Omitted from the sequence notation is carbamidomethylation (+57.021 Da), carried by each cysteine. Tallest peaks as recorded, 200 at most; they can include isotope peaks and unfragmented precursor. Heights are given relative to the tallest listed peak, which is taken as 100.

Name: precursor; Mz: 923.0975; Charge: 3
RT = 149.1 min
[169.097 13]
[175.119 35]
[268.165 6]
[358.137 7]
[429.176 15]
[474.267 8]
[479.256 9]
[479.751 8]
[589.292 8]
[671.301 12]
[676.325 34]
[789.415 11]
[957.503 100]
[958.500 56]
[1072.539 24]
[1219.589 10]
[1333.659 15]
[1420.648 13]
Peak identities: 957.503 y9+, 958.500 y9+ isotope, 175.119 y1+, 676.325 y6+, 1072.539 y10+, 429.176 b4+, 1333.659 y13+, 169.097 internal PA, 1420.648 y14+, 671.301 b6+, 789.415 y7+, 1219.589 y11+, 479.256 y9++, 589.292 y5+, 474.267 y4+, 358.137 b3+
Candidates: {"NDQALEMLADVFSGGFDPALSDIADR": "99%"}
Intensity explained: 96%
Cleavages seen: 13 of 25
From protein: TPR domain protein (SPO0317, Q5LX99)
Protein positions: 253-278
Organism: Ruegeria pomeroyi
Measured neutral mass: 2766.271 Da
Order not fixed by the main ion series: N1-Q3, L5-E6, M7-F12, P18-A19, I23-D25

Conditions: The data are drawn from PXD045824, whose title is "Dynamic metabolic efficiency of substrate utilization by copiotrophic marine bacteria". Species listed for the study: Alteromonas macleodii and Ruegeria pomeroyi DSS-3. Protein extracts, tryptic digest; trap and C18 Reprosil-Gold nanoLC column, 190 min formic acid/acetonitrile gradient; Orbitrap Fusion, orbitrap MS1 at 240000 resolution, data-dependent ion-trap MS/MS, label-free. Sample details: strain: DSS-3; material: cells; medium: acetate. The protease here was trypsin. The instrument was Orbitrap Fusion.